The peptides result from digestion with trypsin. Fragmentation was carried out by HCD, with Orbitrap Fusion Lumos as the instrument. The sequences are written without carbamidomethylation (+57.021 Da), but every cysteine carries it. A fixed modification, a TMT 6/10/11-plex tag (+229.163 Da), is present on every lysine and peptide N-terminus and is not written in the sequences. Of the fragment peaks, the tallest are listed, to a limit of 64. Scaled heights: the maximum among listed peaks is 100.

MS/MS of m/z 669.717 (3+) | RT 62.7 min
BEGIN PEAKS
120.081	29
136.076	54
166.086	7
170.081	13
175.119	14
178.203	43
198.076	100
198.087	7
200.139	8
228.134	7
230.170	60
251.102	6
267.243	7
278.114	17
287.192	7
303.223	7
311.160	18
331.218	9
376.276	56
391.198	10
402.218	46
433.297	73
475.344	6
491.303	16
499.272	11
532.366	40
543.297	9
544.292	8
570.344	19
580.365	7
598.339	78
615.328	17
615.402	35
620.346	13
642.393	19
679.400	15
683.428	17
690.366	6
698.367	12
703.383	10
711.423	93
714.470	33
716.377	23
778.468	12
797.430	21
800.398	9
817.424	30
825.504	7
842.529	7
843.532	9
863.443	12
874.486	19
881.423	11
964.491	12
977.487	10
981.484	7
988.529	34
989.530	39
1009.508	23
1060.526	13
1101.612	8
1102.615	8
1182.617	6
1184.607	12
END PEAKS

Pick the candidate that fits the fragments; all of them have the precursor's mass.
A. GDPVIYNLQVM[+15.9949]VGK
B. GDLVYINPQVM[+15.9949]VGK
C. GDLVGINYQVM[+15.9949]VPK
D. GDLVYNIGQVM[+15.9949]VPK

The answer is A. The matched b and y ions number 13 for A, 8 for B, 3 for C and 3 for D.

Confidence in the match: 0.99
Identified fragments: 136.076 -> immonium Y | 230.170 -> cleaved tag | 287.192 -> b1 | 376.276 -> y1 | 391.198 -> internal IYN | 402.218 -> b2 | 433.297 -> y2 | 499.272 -> b3 | 532.366 -> y3 | 570.344 -> a4 | 598.339 -> b4 | 615.402 -> y4-CH4SO | 679.400 -> y4 | 683.428 -> a5 | 711.423 -> b5 | 714.470 -> y5-CH4SO | 778.468 -> y5 | 842.529 -> y6-CH4SO | 874.486 -> b6 | 988.529 -> b7 | 989.530 -> b7 iso1 | 1101.612 -> b8 | 1102.615 -> b8 iso1